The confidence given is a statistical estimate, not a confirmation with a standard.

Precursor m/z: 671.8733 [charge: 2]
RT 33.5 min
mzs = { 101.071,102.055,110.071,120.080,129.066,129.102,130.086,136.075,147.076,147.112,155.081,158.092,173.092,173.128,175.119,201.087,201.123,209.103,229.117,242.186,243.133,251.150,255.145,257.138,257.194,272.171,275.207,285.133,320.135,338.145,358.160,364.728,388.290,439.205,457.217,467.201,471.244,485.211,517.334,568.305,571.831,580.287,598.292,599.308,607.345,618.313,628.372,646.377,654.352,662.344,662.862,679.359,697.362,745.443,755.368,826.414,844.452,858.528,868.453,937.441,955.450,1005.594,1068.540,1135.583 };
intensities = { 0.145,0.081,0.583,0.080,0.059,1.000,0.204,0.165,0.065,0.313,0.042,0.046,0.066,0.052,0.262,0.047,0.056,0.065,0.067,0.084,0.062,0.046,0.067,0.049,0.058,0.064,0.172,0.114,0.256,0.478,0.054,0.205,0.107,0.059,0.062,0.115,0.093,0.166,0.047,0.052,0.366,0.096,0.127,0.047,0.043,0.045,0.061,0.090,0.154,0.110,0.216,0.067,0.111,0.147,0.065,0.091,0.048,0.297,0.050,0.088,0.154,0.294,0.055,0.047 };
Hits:
1. EAHFLVEELKK [high]
Mods: none; Precursor error: +2.1 ppm; Share of listed intensity explained: 77%; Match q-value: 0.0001; Protein match: Cytochrome P450 2E1 (Cyp2e1, Q05421); Residues: 150-160; Organism: Mus musculus; Observed mass: 1341.732 Da
Peak assignments: {"y1-H2O": 129.102, "immonium H": 110.071, "b3": 338.145, "y9++": 571.831, "y1": 147.112, "y7": 858.528, "y8": 1005.594, "b3-H2O": 320.135, "prec-H2O++": 662.862, "y1-NH3": 130.086, "y2": 275.207, "b4": 485.211, "b8": 955.450, "y6": 745.443, "b5": 598.292, "b4-H2O": 467.201, "int HF": 285.133, "b6": 697.362, "y3": 388.290, "b5-H2O": 580.287, "int LVEE": 471.244, "b7": 826.414, "y5": 646.377, "b8-H2O": 937.441, "int LK": 242.186, "a1": 102.055, "immonium F": 120.080, "b6-H2O": 679.359, "int VE": 229.117, "a2": 173.092, "int AH": 209.103, "a4": 457.217, "int EL": 243.133, "y2-H2O": 257.194, "int VE-CO": 201.123, "b9": 1068.540, "int VEE": 358.160, "int HF-CO": 257.138, "y4": 517.334, "b2": 201.087, "y10++": 607.345}

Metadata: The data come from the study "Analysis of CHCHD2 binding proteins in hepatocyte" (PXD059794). Species sampled: Mus musculus. Conditions of this sample: material: primary hepatocytes; genotype: overexpression of human CHCHD2 (adenovirus); extract: co-immunoprecipitation eluate. Protease for the digest: trypsin. Data were collected on Q Exactive HF.